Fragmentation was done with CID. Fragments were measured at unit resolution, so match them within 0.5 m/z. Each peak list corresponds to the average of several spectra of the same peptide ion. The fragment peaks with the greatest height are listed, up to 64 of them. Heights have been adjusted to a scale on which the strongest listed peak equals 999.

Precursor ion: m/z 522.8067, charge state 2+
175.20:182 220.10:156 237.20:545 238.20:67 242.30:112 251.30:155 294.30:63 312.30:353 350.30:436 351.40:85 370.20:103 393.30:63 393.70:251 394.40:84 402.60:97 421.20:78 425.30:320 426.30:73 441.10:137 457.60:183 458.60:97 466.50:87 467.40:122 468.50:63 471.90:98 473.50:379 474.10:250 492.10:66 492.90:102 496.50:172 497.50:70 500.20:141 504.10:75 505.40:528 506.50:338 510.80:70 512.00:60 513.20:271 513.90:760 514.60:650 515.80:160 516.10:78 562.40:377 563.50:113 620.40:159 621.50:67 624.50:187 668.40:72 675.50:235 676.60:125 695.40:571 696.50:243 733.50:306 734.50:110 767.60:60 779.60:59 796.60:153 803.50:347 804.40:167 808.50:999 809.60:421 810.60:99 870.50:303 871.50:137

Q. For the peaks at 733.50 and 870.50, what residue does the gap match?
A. The peaks are 137.00 apart, matching histidine (H) with residue mass 137.06.

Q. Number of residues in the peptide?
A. The peptide is 9 residues long.

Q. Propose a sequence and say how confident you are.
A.
#1 VHLAQALHR | 99%

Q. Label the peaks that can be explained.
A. 175.20 -> y1, 237.20 -> b2, 294.30 -> y2-18, 312.30 -> y2, 350.30 -> b3, 351.40 -> b3 isotope, 393.30 -> a4, 421.20 -> b4, 425.30 -> y3, 426.30 -> y3 isotope, 473.50 -> y8^2+, 496.50 -> y4, 497.50 -> y4 isotope, 513.90 -> p-18^2+, 620.40 -> b6, 621.50 -> b6 isotope, 624.50 -> y5, 695.40 -> y6, 696.50 -> y6 isotope, 733.50 -> b7, 734.50 -> b7 isotope, 808.50 -> y7, 809.60 -> y7 isotope, 870.50 -> b8, 871.50 -> b8 isotope

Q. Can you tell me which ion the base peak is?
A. The ion y7 gives the peak at m/z 808.50; it corresponds to the last 7 residues (LAQALHR), charge 1+.

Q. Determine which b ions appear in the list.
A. b2, b3, b4, b6, b7 and b8.

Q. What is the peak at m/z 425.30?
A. The peak at m/z 425.30 is assigned to y3, which represents the last 3 residues (LHR), charge 1+.

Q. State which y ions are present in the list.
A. y1, y2, y3, y4, y5, y6, y7 and y8.